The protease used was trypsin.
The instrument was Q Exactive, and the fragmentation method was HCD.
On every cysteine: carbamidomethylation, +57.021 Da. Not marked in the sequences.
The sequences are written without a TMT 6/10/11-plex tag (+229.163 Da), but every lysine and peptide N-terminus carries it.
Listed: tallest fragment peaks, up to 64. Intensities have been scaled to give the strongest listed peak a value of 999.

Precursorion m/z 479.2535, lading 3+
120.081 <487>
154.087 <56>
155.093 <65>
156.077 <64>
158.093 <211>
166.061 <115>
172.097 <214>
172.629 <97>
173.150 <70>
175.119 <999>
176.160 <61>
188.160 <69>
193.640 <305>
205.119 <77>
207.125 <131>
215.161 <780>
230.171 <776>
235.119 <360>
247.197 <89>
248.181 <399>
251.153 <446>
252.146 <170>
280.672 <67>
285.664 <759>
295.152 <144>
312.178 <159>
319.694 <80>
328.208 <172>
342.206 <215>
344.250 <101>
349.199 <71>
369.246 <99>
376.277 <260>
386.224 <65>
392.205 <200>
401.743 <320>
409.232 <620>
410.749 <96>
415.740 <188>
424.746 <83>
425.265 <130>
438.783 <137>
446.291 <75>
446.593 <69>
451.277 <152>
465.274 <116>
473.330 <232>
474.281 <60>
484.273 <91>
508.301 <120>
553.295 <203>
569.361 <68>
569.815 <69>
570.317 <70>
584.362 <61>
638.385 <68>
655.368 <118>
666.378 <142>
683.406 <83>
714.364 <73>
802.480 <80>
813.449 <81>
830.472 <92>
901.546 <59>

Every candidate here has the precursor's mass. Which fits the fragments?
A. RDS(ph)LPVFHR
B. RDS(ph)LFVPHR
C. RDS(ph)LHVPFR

Option B.

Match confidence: near certain, 99%
Identified fragments:
175.119  y1
312.178  y2
409.232  y3
205.119  y3^2
508.301  y4
655.368  y5
193.640  b1^2
251.153  b2^2
158.093  y1-NH3
295.152  y2-NH3
392.205  y3-NH3
484.273  b2-NH3
570.317  b3-H3PO4
285.664  b3-H3PO4^2
683.406  b4-H3PO4
342.206  b4-H3PO4^2
830.472  b5-H3PO4
415.740  b5-H3PO4^2
465.274  b6-H3PO4^2
446.593  prec-H3PO4^3
207.125  internal-PH-CO
235.119  internal-PH
120.081  imm(F)
230.171  tag ion